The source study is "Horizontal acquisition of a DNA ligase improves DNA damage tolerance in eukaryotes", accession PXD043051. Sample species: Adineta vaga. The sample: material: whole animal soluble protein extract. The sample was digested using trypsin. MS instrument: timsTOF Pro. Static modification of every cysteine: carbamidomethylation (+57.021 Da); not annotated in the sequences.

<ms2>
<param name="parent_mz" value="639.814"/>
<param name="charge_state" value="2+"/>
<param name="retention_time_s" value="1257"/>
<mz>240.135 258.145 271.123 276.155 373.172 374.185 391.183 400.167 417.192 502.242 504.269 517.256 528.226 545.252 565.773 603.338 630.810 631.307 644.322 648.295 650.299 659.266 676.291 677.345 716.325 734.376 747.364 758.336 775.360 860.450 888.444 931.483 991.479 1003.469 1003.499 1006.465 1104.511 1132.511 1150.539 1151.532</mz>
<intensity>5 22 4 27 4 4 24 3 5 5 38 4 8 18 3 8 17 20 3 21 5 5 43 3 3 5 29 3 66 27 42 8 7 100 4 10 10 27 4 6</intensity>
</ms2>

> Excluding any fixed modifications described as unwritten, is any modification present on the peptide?
No, there is none to report.

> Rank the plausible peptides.
MREQMVLDEK
Conf.: confident, 99%
Not ruled out: none

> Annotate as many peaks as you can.
1003.47  b8
775.36  b6
676.29  b5
888.44  b7
504.27  y4
747.36  a6
1132.51  b9
860.45  a7
276.16  y2
391.18  y3
258.15  y2-H2O
648.30  a5
631.31  precursor-NH3(2+)
545.25  b4
630.81  precursor-H2O(2+)
603.34  y5
528.23  b4-NH3
991.48  y8
734.38  y6
659.27  b5-NH3
417.19  b3
502.24  b8(2+)
373.17  y3-H2O
271.12  b2-NH3
517.26  a4
758.34  b6-NH3
400.17  b3-NH3
565.77  y9-NH3(2+)

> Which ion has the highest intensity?
The ion observed at m/z 1003.469 is b8. It represents the first 8 residues (MREQMVLD), charge 1+.

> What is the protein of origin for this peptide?
Nucleoplasmin core domain-containing protein (EDS130_LOCUS18646, A0A814MDH3, Adineta ricciae), residues 14 to 23 (other genes whose proteins hold it: 4).